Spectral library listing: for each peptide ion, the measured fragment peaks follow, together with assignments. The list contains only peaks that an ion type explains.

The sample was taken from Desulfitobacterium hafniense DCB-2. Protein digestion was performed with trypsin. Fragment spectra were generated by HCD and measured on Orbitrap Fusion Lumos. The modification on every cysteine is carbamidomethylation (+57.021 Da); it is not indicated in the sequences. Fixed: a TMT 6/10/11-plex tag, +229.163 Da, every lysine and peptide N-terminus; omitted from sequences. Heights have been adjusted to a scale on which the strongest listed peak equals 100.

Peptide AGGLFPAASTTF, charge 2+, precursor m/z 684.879
120.082[15.0%] (F immonium)
141.103[8.2%] (internal PA-CO)
143.083[1.8%] (internal AA)
159.078[2.1%] (internal AS)
166.088[8.2%] (y1)
169.099[14.4%] (internal PA)
175.109[2.0%] (internal TT-CO)
185.094[7.4%] (internal TT-H2O)
203.104[2.8%] (internal TT)
230.172[5.6%] (whole tag)
240.136[7.7%] (internal PAA)
249.126[3.3%] (y2-H2O)
267.136[10.4%] (y2)
415.254[14.7%] (b3)
500.344[18.2%] (a4)
528.339[51.5%] (b4)
647.414[19.6%] (a5)
675.409[100.0%] (b5)
815.503[6.5%] (a7)
843.500[20.5%] (b7)
886.542[4.7%] (a8)
914.538[10.2%] (b8)
983.558[4.6%] (b9-H2O)
1001.568[3.3%] (b9)
Reliability: 99%

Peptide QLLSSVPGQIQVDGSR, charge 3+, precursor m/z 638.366
158.094[8.4%] (y1-NH3)
175.120[16.0%] (y1)
230.172[100.0%] (whole tag)
283.143[54.2%] (internal PGQ)
319.175[65.8%] (y3)
358.232[29.8%] (b1)
471.317[49.4%] (b2)
584.402[25.5%] (b3)
661.332[27.0%] (y6)
671.435[30.5%] (b4)
730.473[10.1%] (a5)
740.457[44.1%] (b5-H2O)
758.468[52.0%] (b5)
774.417[17.5%] (y7)
839.523[13.5%] (b6-H2O)
959.498[26.8%] (y9)
1056.552[53.5%] (y10)
Reliability: 99%

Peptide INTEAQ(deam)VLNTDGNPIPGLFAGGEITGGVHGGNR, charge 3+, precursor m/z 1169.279
110.072[5.0%] (H immonium)
120.082[3.2%] (F immonium)
155.083[22.2%] (internal PG)
175.120[3.0%] (y1)
201.089[4.3%] (internal EA)
216.100[12.0%] (internal NT)
217.084[3.2%] (internal TD)
228.136[5.5%] (internal LN)
230.172[12.4%] (whole tag)
268.168[19.0%] (internal IPG)
287.101[4.6%] (internal DGN)
315.262[4.8%] (a1)
343.258[6.3%] (b1)
388.150[5.2%] (internal NTDG)
403.208[13.7%] (y4)
415.237[6.1%] (internal PGLF)
457.302[8.8%] (b2)
523.241[4.9%] (y5-NH3)
530.354[4.0%] (a3)
540.268[14.3%] (y5)
558.350[7.2%] (b3)
659.398[6.6%] (a4)
687.393[33.0%] (b4)
730.436[4.0%] (a5)
753.380[11.6%] (y8)
758.431[29.4%] (b5)
837.402[2.9%] (y9-NH3)
854.429[14.3%] (y9)
859.479[13.7%] (a6)
887.475[100.0%] (b6)
958.549[9.8%] (a7)
967.514[12.1%] (y10)
986.544[75.9%] (b7)
1099.629[38.7%] (b8)
1153.579[7.3%] (y12)
1193.581[3.7%] (y13-NH3)
1210.600[21.3%] (y13)
1213.672[13.9%] (b9)
1281.638[16.7%] (y14)
1428.708[13.1%] (y15)
1429.719[15.4%] (y15 M+1)
1583.793[4.9%] (b13-NH3)
1600.817[7.0%] (b13)
1601.812[8.2%] (b13 M+1)
1678.849[6.1%] (y18-NH3)
1695.867[27.2%] (y18)
1696.869[37.7%] (y18 M+1)
Reliability: 99%